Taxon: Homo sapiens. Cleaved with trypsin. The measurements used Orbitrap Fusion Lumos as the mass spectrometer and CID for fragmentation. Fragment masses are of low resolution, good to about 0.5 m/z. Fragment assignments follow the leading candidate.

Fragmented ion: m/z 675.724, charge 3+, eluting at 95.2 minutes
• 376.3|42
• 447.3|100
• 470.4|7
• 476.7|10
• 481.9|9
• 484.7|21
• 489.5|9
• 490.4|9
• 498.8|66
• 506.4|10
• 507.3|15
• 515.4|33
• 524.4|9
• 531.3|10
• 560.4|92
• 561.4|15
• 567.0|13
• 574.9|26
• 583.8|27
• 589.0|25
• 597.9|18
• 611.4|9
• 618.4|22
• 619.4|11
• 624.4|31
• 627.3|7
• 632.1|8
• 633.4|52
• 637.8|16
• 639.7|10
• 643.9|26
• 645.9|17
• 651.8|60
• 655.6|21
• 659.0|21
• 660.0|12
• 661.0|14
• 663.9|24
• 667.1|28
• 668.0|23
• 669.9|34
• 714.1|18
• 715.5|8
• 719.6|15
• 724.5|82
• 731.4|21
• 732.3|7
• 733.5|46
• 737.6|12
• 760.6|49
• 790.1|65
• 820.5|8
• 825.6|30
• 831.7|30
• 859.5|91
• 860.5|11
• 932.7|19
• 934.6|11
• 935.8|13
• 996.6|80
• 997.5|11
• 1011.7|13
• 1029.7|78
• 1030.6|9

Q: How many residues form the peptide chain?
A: A total of 14 residues.

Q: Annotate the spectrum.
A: 376.3 is y1, 447.3 is y2, 470.4 is y11^3+, 490.4 is b2, 498.8 is b6^2+, 515.4 is y8^2+, 560.4 is y3, 561.4 is y3 isotope, 589.0 is b8-H2O^2+, 597.9 is b8^2+, 618.4 is b3, 619.4 is b3 isotope, 633.4 is b9^2+, 655.6 is y4-H2O, 669.9 is prec-H2O^3+, 724.5 is b11-H2O^2+, 731.4 is b4, 732.3 is b4 isotope, 733.5 is b11^2+, 760.6 is y5, 790.1 is b12^2+, 831.7 is y6, 859.5 is b5, 860.5 is b5 isotope, 932.7 is y7, 996.6 is b6, 997.5 is b6 isotope, 1029.7 is y8, 1030.6 is y8 isotope

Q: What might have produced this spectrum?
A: (tmt)-EMQIQHPTASLIAK(tmt) [confident]

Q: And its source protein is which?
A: T-complex protein 1 subunit zeta (CCT6A, P40227), residues 66 to 79 (other genes whose proteins hold it: 1).

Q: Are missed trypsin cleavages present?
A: Zero missed sites.